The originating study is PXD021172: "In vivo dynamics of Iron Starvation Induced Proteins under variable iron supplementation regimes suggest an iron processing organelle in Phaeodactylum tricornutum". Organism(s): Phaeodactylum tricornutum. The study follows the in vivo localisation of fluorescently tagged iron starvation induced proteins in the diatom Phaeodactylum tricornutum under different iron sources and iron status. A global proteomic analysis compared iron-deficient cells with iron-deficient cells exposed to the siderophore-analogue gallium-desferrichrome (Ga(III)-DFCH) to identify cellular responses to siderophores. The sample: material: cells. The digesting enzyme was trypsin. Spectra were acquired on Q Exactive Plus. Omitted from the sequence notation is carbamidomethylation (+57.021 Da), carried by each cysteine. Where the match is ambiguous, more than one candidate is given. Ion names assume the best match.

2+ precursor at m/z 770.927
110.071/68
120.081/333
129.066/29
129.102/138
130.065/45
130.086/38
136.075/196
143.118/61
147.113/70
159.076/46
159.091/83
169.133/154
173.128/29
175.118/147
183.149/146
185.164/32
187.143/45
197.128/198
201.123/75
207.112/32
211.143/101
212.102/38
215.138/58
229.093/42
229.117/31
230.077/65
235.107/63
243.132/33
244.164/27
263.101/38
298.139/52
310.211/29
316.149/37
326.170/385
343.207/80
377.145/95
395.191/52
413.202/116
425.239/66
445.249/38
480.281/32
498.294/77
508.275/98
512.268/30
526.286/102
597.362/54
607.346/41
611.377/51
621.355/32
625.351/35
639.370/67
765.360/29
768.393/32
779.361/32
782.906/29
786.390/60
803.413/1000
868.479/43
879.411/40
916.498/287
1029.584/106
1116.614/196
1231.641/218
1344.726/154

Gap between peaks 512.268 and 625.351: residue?
Peak-to-peak difference 113.083; matches leucine or isoleucine (L/I), residue mass 113.084.

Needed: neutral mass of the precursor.
The value is 1539.839 Da, the product of (m/z − 1.00728) and 2.

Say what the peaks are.
mz,ion
175.118,y_1 +R
445.249,y_5
803.413,y_8 +PNF
916.498,y_9 +L
1029.584,y_10 +L
1116.614,y_11 +S
1231.641,y_12 +D
1344.726,y_13 +L
197.128,b_2 +VP
310.211,b_3 +L
425.239,b_4 +D
512.268,b_5 +S
625.351,b_6 +L
786.390,y_8-NH3
607.346,b_6-H2O
169.133,a_2
597.362,a_6
173.128,internal-SL-CO
183.149,internal-PL-CO
201.123,internal-SL
211.143,internal-PL
212.102,internal-PN
229.117,internal-LD
298.139,internal-LDS-H2O
316.149,internal-LDS
326.170,internal-PLD
413.202,internal-PLDS
526.286,internal-PLDSL
639.370,internal-PLDSLL
120.081,immonium F

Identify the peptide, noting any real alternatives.
VPLDSLLPNFGGGVR
Reliability: high, 99%
Next best: none

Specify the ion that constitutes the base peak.
The peak at m/z 803.413 is assigned to y_8, which represents the last 8 residues (PNFGGGVR), charge 1+.

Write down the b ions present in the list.
b2, b3, b4, b5 and b6.

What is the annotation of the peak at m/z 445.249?
mz=445.249; ion=y_5; description=the last 5 residues (GGGVR), charge 1+